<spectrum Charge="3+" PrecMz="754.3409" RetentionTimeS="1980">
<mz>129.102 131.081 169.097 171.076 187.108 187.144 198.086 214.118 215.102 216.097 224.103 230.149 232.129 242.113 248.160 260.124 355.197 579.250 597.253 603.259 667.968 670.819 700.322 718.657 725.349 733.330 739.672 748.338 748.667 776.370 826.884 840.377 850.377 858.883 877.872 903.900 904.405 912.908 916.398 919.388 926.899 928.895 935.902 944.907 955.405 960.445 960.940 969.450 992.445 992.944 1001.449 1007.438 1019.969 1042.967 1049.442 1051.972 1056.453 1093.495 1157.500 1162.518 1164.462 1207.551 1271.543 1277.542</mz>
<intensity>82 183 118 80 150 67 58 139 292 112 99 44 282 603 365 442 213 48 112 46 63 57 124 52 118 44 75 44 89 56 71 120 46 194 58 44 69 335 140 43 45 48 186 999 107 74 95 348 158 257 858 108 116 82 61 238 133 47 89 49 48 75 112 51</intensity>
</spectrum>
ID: none found
Measured neutral mass: 2260.001 Da

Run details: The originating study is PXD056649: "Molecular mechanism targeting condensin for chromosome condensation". The sample was obtained from Saccharomyces cerevisiae. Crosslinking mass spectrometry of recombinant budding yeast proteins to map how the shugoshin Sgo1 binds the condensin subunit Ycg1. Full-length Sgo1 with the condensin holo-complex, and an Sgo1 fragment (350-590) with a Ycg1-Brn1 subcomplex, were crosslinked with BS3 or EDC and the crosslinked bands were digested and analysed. Conditions of this sample: material: recombinant Sgo1 (350-590) with Ycg1 (6-932, delta 499-555)-Brn1 (384-529); treatment: BS3 crosslinking; extract: gel band, trypsin digest. The sample was digested using trypsin. Instrument for these spectra: Orbitrap Fusion Lumos.